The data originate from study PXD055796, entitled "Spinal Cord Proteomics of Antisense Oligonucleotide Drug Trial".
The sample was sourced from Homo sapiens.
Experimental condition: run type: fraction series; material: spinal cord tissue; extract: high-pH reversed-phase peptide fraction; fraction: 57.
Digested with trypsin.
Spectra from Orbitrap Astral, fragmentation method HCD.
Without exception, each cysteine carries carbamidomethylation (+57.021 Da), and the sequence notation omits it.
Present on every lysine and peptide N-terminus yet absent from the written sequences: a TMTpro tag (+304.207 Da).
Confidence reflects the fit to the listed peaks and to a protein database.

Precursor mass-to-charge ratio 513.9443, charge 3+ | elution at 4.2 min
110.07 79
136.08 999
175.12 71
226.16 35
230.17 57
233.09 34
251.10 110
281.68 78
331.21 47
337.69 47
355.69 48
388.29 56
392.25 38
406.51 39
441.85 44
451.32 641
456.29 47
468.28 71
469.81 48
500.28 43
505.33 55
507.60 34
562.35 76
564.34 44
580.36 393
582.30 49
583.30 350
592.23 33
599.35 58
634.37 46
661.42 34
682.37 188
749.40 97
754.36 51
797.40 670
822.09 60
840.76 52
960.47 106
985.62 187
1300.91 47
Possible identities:
* YDVDYEK | 0.99
Modifications: only the fixed ones | Chemical formula: C58[13C]14H108N10[15N]4O22 | Explained intensity: 67% | Bond coverage: 6 of 6 | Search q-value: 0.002 | Taxon: Homo sapiens
Peak annotations:
ion	m/z
y1	451.32
y1^2+	226.16
y2	580.36
b1	468.28
b2	583.30
b3	682.37
b4	797.40
b5	960.47
y2-H2O	562.35
imm Y	136.08